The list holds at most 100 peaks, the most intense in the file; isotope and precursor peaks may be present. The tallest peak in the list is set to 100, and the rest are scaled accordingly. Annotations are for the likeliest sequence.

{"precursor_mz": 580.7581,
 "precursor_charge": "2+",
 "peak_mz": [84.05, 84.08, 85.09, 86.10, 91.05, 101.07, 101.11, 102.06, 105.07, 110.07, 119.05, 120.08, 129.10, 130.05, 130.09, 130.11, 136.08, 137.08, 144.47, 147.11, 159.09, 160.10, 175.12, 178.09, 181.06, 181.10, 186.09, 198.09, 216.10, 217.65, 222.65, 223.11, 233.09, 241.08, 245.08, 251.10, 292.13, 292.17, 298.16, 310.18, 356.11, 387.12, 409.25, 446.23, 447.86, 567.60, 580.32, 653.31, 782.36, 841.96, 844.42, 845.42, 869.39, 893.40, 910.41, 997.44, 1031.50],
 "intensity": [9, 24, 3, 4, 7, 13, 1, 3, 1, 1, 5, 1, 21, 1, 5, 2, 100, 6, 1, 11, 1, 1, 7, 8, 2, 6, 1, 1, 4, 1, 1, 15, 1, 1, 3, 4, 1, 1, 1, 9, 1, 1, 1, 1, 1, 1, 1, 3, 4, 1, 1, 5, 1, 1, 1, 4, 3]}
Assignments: 136.08 [imm(Y)] | 84.08 [imm(K-NH3)] | 129.10 [y1-H2O] | 223.11 [a2] | 101.07 [imm(Q)] | 147.11 [y1] | 310.18 [y2] | 84.05 [imm(E-H2O)] | 137.08 [imm(Y) isotope] | 130.09 [y1-NH3] | 997.44 [y8] | 216.10 [internal-SQ] | 251.10 [b2] | 782.36 [y6] | 653.31 [y5] | 85.09 [imm(K-NH3) isotope] | 245.08 [internal-ED] | 102.06 [imm(E)] | 130.11 [y1-H2O isotope] | 409.25 [y3] | 893.40 [y7-NH3] | 910.41 [y7] | 233.09 [b2-H2O] | 198.09 [internal-SQ-H2O] | 101.11 [imm(K)] | 292.17 [y2-H2O]
Best candidate: YSQEDEVYK
Match confidence: very strong
Modifications: none
Calculated monoisotopic mass: 1159.5033 Da
Precursor mass error: -1.5 ppm
Explained intensity: 79%
Bond coverage: 7 of 8
Residues the ladder does not order: D5-E6

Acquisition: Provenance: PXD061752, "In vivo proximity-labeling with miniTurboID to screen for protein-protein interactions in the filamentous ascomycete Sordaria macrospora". Sample species: Sordaria macrospora. Experimental condition: material: mycelium, biotin affinity-enriched proteins; medium: Biomalt maize medium. Proteins were digested with trypsin. The mass spectrometer was Q Exactive HF. Fragment m/z values are singly charged equivalents where a charge could be assigned, and as recorded otherwise.